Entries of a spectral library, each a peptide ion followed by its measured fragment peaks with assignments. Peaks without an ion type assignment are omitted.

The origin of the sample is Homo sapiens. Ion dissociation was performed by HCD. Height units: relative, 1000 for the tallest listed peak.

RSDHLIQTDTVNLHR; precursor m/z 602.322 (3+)
mz:110.072 int:55 (imm(H))
mz:175.120 int:292 (y1)
mz:242.151 int:58 (IQ internal)
mz:248.618 int:253 (b4++)
mz:305.160 int:891 (b5++)
mz:312.179 int:77 (y2)
mz:359.169 int:103 (b3)
mz:361.702 int:60 (b6++)
mz:370.215 int:177 (y6++)
mz:425.266 int:57 (y3)
mz:425.733 int:328 (b7++)
mz:496.230 int:1000 (b4)
mz:533.282 int:55 (y9-H2O++)
mz:533.771 int:253 (b9++)
mz:539.305 int:347 (y4)
mz:575.291 int:80 (b10-H2O++)
mz:581.321 int:89 (a5)
mz:596.652 int:257 (p-NH3+++)
mz:609.311 int:636 (b5)
mz:624.826 int:58 (b11-H2O++)
mz:638.375 int:212 (y5)
mz:694.403 int:87 (a6)
mz:722.396 int:588 (b6)
mz:739.424 int:349 (y6)
mz:854.442 int:334 (y7)
mz:955.496 int:516 (y8)
mz:1066.536 int:112 (b9)
mz:1083.556 int:421 (y9)
Conf.: very high, 99%